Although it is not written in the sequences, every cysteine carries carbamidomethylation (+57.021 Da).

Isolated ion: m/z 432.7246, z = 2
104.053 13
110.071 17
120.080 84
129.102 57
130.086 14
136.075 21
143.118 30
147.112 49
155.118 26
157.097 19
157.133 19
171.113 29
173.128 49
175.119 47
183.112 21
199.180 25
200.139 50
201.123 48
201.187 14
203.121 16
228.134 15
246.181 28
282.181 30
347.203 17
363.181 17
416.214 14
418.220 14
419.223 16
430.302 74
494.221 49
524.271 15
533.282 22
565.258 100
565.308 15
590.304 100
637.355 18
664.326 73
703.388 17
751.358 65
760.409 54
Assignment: LSVAMMGR - firm, 99%
Formula: C35H65N11O10S2 | Calculated mass: 863.4357 Da | Backbone bonds with an ion: 6 of 7 | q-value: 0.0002 | Protein match: Glucose-1-phosphate thymidylyltransferase 1 (rfbA, P37744) | Protein positions: 213-220 | Observed mass: 863.435 Da | Residues the ladder does not order: M6-G7
Ion assignments:
- 175.119: y1
- 363.181: y3
- 494.221: y4
- 565.258: y5
- 664.326: y6
- 751.358: y7
- 201.123: b2
- 183.112: b2-H2O
- 282.181: b3-H2O
- 173.128: a2
- 104.053: imm. M

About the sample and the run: The material is from Escherichia coli. The sample: material: cells; medium: M9 minimal medium with glucose; extract: TCA-acetone protein extract, FASP tryptic digest; treatment: 13C-glucose labelling; dose: 5% 13C atom abundance. Proteolysis: trypsin. Acquisition details: instrument Orbitrap Fusion, fragmentation HCD.